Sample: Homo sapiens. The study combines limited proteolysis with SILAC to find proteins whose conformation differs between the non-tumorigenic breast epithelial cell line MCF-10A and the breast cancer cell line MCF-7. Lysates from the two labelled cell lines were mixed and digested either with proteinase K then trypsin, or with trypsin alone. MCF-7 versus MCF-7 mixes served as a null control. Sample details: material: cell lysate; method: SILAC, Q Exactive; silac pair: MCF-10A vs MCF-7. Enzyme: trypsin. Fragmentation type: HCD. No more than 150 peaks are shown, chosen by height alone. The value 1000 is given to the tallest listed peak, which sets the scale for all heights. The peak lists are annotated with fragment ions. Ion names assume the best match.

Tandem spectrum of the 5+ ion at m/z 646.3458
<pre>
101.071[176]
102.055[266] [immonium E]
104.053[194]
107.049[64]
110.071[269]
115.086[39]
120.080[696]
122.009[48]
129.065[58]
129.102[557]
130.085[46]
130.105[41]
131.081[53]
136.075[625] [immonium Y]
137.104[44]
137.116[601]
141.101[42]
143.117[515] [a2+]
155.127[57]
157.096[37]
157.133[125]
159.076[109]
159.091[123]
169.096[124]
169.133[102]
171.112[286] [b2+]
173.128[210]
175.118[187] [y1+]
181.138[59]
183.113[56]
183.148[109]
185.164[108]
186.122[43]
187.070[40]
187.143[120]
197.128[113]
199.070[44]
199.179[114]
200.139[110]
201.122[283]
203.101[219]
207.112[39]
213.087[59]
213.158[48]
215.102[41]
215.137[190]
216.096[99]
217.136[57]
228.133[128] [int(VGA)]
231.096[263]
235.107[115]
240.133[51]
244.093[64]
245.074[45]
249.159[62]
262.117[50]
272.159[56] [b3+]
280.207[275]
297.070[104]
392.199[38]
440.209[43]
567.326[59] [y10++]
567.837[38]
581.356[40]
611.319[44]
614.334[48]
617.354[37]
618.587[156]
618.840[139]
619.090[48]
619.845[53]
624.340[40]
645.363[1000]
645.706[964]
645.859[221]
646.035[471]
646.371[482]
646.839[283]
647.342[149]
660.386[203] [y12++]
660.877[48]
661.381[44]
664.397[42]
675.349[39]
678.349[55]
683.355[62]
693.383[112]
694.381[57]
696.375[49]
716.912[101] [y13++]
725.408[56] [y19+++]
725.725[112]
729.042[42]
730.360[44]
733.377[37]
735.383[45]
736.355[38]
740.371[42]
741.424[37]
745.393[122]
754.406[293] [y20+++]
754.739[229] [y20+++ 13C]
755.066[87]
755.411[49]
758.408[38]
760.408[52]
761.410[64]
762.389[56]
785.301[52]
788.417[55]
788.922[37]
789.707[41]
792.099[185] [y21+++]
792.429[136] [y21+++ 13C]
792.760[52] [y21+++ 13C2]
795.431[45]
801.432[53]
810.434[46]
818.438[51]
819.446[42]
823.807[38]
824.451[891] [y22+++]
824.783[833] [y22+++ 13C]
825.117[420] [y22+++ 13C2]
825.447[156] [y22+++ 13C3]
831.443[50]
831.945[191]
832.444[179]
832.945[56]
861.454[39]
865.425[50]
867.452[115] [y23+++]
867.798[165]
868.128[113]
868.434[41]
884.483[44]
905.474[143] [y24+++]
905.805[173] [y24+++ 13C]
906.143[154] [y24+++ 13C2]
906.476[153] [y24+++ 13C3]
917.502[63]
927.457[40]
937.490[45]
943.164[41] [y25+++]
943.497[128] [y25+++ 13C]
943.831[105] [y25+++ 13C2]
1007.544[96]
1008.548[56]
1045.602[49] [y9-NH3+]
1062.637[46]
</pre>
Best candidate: AVTELNEPLSNEDRNLLSVAYKNVVGARR 0.99
Formula: C138H231N43O46
Monoisotopic mass: 3226.7058 Da
Intensity explained: 32%
Bond coverage: 13 of 28
Species: Homo sapiens
Order not fixed by the main ion series: A1-V2, N11-L16, S18-V19, A20-R28